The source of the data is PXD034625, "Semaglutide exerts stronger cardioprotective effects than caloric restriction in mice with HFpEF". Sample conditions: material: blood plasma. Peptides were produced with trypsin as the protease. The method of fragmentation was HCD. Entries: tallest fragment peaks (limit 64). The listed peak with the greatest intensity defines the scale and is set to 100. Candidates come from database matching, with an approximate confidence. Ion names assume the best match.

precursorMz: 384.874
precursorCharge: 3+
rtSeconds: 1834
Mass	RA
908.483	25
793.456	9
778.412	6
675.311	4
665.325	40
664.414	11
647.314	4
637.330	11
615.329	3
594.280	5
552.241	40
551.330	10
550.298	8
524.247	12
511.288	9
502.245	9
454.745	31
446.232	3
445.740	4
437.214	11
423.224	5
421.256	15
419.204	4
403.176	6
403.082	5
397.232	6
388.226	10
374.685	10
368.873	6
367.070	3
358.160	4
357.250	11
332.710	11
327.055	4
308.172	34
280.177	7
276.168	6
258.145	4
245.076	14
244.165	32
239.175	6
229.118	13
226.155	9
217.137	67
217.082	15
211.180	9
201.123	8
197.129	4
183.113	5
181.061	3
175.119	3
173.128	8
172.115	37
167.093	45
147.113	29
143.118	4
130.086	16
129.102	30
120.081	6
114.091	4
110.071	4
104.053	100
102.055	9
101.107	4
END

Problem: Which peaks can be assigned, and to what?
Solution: immonium K at 101.107 | immonium E at 102.055 | immonium M at 104.053 | immonium H at 110.071 | y1-H2O at 129.102 | y1-NH3 at 130.086 | y1 at 147.113 | internal-ID-CO at 201.123 | internal-DE-CO at 217.082 | a2 at 217.137 | y2-H2O at 226.155 | internal-ID at 229.118 | y2 at 244.165 | internal-DE at 245.076 | y4^2+ at 276.168 | internal-LH[+57.0215]-CO at 280.177 | internal-LH[+57.0215] at 308.172 | y5^2+ at 332.710 | y3 at 357.250 | internal-IDE at 358.160 | y6-H2O^2+ at 388.226 | y6^2+ at 397.232 | internal-ELH[+57.0215]-H2O at 419.204 | internal-LH[+57.0215]L at 421.256 | internal-ELH[+57.0215] at 437.214 | y7-H2O^2+ at 445.740 | y7^2+ at 454.745 | y8^2+ at 511.288 | internal-ELH[+57.0215]L at 550.298 | y4 at 551.330 | internal-DELH[+57.0215] at 552.241 | y5 at 664.414 | y6 at 793.456 | y7 at 908.483

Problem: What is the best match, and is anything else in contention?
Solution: MIDELH[+57.0215]LPK - 90%

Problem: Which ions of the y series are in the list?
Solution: y1, y2, y3, y4, y5, y6, y7 and y8.

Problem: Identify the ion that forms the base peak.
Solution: Identity of m/z 104.053: immonium M - the immonium ion of methionine.